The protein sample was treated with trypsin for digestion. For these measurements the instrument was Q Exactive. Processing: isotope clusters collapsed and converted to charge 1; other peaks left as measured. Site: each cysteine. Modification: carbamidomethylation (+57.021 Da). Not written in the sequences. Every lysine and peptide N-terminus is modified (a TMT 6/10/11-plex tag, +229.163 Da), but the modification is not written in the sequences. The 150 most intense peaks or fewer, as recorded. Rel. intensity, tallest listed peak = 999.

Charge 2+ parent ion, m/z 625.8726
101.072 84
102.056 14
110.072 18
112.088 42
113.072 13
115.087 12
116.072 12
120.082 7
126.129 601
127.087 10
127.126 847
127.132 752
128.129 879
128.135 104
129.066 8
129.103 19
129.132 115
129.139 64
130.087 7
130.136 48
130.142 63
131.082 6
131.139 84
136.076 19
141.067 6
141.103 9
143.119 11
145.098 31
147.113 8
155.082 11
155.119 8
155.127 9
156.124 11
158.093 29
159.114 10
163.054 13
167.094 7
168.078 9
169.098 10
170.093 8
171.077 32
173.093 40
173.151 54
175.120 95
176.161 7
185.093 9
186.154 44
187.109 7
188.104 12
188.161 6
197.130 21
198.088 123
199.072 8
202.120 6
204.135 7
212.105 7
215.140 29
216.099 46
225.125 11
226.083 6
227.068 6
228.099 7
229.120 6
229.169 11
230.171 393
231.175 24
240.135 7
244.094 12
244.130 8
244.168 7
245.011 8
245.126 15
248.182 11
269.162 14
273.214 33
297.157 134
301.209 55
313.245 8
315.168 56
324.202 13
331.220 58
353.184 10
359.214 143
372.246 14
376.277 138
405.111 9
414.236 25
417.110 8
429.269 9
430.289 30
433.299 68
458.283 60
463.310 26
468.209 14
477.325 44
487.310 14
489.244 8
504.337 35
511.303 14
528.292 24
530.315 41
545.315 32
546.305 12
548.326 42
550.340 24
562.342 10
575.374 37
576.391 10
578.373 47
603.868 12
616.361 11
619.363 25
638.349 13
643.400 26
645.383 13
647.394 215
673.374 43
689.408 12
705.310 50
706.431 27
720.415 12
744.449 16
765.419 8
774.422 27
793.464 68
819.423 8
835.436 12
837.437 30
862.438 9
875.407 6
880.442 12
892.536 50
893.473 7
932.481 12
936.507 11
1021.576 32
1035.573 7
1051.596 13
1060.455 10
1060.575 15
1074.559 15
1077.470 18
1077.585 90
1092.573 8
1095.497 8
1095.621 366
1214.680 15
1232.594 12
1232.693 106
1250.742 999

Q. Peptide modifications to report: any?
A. No modification to report.

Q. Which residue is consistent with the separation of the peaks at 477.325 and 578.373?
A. gap=101.048; residue=threonine (T); residue mass=101.048

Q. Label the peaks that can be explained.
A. [(1250.742, "precursor"), (128.129, "reporter ion"), (127.126, "reporter ion"), (127.132, "reporter ion"), (126.129, "reporter ion"), (230.171, "tag ion"), (359.214, "b1"), (376.277, "y1"), (129.132, "reporter ion"), (128.135, "reporter ion"), (101.072, "immonium Q"), (131.139, "reporter ion"), (793.464, "y5"), (129.139, "reporter ion"), (130.142, "reporter ion"), (458.283, "b2"), (331.220, "a1"), (892.536, "y6"), (130.136, "reporter ion"), (578.373, "y3"), (477.325, "y2"), (673.374, "b4"), (545.315, "b3"), (430.289, "a2"), (774.422, "b5"), (706.431, "y4"), (231.175, "tag ion M+1"), (102.056, "immonium E"), (645.383, "a4"), (689.408, "y4-NH3")]

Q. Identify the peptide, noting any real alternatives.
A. EVSQTTK (0.99)

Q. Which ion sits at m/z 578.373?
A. Ion y3 is the peak at m/z 578.373: the last 3 residues (TTK), charge 1+.

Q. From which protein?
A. Probable extra-cytoplasmic solute receptor (H16_B2439, Q0JYF3), residues 55 to 61.

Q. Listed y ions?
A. y1, y2, y3, y4, y5 and y6.